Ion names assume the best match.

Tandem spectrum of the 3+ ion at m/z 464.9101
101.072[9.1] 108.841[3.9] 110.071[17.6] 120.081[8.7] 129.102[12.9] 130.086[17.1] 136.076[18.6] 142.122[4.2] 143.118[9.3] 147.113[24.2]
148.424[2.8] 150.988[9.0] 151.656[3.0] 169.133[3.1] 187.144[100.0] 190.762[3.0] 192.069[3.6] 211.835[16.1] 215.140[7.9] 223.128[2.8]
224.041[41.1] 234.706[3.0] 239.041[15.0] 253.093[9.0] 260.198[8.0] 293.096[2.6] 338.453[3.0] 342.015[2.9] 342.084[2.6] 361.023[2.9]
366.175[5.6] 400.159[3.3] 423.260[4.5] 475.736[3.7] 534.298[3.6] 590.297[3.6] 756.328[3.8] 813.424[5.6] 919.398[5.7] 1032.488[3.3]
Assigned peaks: 101.072 [immonium Q] | 110.071 [immonium H] | 120.081 [immonium F] | 129.102 [y1-H2O] | 130.086 [y1-NH3] | 136.076 [immonium Y] | 147.113 [y1] | 187.144 [a2] | 215.140 [b2] | 253.093 [int DH] | 260.198 [y2] | 366.175 [int LDH] | 400.159 [int DHF] | 423.260 [y3] | 475.736 [y7++] | 534.298 [y4-NH3] | 813.424 [y6]
Best match: TLLDHFDQYIK, 99%
Formula: C65H97N15O19 | Theoretical neutral mass: 1391.7085 Da | Error: -0.0 ppm | Intensity explained: 63% | Cleavages seen: 6 of 10 | Precursor neutral mass: 1391.708 Da | Residues whose order the peaks leave open: T1-L2, L3-D4, F6-Q8

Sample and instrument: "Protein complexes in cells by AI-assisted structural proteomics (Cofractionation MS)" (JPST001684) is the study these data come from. Taxon: Bacillus subtilis subsp. subtilis str. 168. Sample conditions: strain: 168. Protein cleavage by trypsin. These spectra were measured on Q Exactive.